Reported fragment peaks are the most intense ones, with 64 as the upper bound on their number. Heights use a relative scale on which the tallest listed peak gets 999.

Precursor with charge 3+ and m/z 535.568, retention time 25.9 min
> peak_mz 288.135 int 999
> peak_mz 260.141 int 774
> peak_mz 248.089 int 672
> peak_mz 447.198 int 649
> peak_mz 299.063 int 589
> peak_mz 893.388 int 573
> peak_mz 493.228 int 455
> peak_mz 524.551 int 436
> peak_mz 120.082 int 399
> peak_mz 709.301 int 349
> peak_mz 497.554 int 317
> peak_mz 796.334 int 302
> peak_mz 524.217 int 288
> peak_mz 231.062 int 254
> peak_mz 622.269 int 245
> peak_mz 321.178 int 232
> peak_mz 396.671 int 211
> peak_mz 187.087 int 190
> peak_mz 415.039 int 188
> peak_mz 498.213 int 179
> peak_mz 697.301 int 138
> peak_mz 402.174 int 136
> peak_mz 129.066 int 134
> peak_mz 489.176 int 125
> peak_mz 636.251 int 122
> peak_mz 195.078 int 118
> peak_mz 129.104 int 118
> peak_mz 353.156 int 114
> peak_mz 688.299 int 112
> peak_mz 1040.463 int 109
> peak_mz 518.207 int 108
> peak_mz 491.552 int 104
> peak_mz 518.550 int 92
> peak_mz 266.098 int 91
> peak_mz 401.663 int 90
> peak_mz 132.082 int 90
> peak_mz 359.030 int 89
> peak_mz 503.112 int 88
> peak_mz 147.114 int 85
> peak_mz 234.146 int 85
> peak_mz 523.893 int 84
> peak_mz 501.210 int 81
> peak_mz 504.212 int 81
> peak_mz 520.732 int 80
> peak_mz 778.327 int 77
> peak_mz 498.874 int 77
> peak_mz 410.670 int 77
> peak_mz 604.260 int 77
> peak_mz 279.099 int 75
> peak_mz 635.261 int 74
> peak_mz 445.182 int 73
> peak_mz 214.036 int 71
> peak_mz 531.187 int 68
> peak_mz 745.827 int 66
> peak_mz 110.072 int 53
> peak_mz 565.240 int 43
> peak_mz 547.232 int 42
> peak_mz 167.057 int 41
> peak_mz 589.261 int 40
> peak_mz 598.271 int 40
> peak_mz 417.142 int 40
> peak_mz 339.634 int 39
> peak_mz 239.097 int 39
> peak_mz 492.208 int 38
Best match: NPTN(+0.98)HFPSSEGDSSK
Confidence: very strong, 99%
Not ruled out: nothing close
Mods: deamidation on N4; Chemical formula: C66H97N19O28; Calculated monoisotopic mass: 1603.6750 Da; Intensity explained: 42%; Taxon: Homo sapiens; Measured neutral mass: 1603.682 Da; Residues whose order the peaks leave open: T3-N4, G11-D12
Peaks accounted for: H immonium 110.072; F immonium 120.082; y1-H2O 129.104; y1 147.114; b2-NH3 195.078; y2 234.146; y3 321.178; b7-NH3++ 396.671; y9++ 447.198; y5 493.228; y14+++ 497.554; int(TN(+0.98)HF) 501.210; y10++ 520.732; b5-H2O 547.232; b5 565.240; y11++ 589.261; y6-H2O 604.260; y6 622.269; y13-H2O++ 688.299; y13++ 697.301; y7 709.301; y14++ 745.827; y8-H2O 778.327; y8 796.334; y9 893.388; y10 1040.463

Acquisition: This sample is of Homo sapiens origin. Enzymatic digestion was performed using trypsin. Tandem mass spectra were obtained by HCD.